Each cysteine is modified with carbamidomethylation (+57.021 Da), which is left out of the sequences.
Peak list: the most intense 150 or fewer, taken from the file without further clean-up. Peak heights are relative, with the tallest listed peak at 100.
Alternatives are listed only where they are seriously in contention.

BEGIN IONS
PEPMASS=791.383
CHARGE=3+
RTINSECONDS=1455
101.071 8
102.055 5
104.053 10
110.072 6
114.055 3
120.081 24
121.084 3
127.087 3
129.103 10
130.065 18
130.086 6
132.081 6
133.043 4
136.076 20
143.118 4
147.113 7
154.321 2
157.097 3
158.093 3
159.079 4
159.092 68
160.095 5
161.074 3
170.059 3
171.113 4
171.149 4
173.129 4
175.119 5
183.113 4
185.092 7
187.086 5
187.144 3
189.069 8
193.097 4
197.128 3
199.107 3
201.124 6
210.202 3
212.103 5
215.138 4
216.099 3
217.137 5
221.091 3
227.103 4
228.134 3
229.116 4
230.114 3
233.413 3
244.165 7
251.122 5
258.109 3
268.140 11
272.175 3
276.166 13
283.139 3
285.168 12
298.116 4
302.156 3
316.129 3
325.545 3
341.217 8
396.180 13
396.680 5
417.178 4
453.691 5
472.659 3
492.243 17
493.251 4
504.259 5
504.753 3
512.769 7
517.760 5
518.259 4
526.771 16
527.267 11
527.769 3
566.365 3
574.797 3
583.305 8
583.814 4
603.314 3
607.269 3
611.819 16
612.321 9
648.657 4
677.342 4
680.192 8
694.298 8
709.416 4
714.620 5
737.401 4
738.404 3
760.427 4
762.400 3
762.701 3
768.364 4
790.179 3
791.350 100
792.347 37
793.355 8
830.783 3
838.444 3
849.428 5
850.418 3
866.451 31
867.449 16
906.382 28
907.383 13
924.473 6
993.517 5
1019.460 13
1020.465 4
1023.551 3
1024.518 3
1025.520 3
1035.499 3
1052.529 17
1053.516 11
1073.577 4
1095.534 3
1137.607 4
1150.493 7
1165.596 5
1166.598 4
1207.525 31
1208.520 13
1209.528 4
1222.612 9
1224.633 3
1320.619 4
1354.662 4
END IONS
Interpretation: QRPGQGLEWIGMIDPSDSETR [99%]
Modifications: none
Chemical formula: C100H158N30O35S
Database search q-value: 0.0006
Neutral mass: 2371.127 Da
Peak annotations:
| m/z | ion |
|---|---|
| 101.071 | a1 |
| 102.055 | immonium E |
| 104.053 | immonium M |
| 143.118 | internal GL-CO |
| 157.097 | internal PS-CO |
| 158.093 | y1-NH3 |
| 159.092 | immonium W |
| 160.095 | immonium W+i |
| 161.074 | internal GM-CO |
| 171.113 | internal GL |
| 175.119 | y1 |
| 185.092 | internal PS |
| 189.069 | internal GM |
| 201.124 | internal ID-CO |
| 229.116 | internal ID |
| 268.140 | b2-NH3 |
| 276.166 | y2 |
| 283.139 | internal PGQ |
| 285.168 | b2 |
| 298.116 | internal EW-H2O |
| 316.129 | internal EW |
| 396.180 | y7(2+) |
| 396.680 | y7(2+)+i |
| 417.178 | internal GMID |
| 453.691 | y8(2+) |
| 492.243 | y4 |
| 493.251 | y4+i |
| 517.760 | b9-H2O(2+) |
| 518.259 | b9-H2O(2+)+i |
| 526.771 | b9(2+) |
| 574.797 | b10-NH3(2+) |
| 583.305 | b10(2+) |
| 603.314 | b11-NH3(2+) |
| 607.269 | y5 |
| 611.819 | b11(2+) |
| 612.321 | b11(2+)+i |
| 677.342 | b12(2+) |
| 694.298 | y6 |
| 737.401 | b7 |
| 738.404 | b7+i |
| 849.428 | b8-NH3 |
| 866.451 | b8 |
| 867.449 | b8+i |
| 906.382 | y8 |
| 907.383 | y8+i |
| 1019.460 | y9 |
| 1020.465 | y9+i |
| 1035.499 | b9-NH3 |
| 1052.529 | b9 |
| 1150.493 | y10 |
| 1165.596 | b10 |
| 1166.598 | b10+i |
| 1207.525 | y11 |
| 1208.520 | y11+i |
| 1209.528 | y11+2i |
| 1222.612 | b11 |
| 1320.619 | y12 |

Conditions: Proteolysis: trypsin. Note that the data were acquired on Q Exactive HF with HCD fragmentation.